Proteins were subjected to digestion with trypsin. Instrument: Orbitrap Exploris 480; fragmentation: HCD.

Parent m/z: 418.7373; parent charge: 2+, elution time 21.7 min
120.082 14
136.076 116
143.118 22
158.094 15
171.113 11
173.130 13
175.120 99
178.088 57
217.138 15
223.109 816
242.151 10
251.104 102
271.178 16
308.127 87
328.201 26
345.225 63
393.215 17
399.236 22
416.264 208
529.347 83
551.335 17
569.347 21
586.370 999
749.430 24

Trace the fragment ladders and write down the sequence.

Since the precursor at m/z 418.7373 has charge 2+, its neutral mass is 835.460 Da.

y series, read from the C-terminus, beginning at water plus a proton (19.018):
y1 175.120: +156.102 = R
y3 345.225: +170.105 = maybe A + V, or G + L/I; order not shown
y4 416.264: +71.039 = A
y5 529.347: +113.083 = L/I
y6 586.370: +57.023 = G
y7 749.430: +163.060 = Y
From the end of the y ladder to the whole peptide (MH+): 87.04 = S

b ions: N-terminus first, starting mass one proton (1.007):
b2 251.104: +250.097 = maybe C + F, or S + Y; order not shown
b3 308.127: +57.023 = G

Together the steps give SYGLA[170.105 Da]R, with each open stretch written as its mass. L stands for leucine or isoleucine, which have the same mass.

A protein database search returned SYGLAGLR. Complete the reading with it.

170.105 Da is GL, whose residues add up to 170.106.
Calculated mass 835.455 Da; observed 835.460 Da.

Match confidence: 99%
Interpreted peaks: 136.076 imm(Y), 143.118 int(GL-CO), 158.094 y1-NH3+, 171.113 int(GL), 175.120 y1+, 223.109 a2+, 242.151 int(GLA), 251.104 b2+, 271.178 y2-NH3+, 308.127 b3+, 328.201 y3-NH3+, 345.225 y3+, 399.236 y4-NH3+, 416.264 y4+, 529.347 y5+, 569.347 y6-NH3+, 586.370 y6+, 749.430 y7+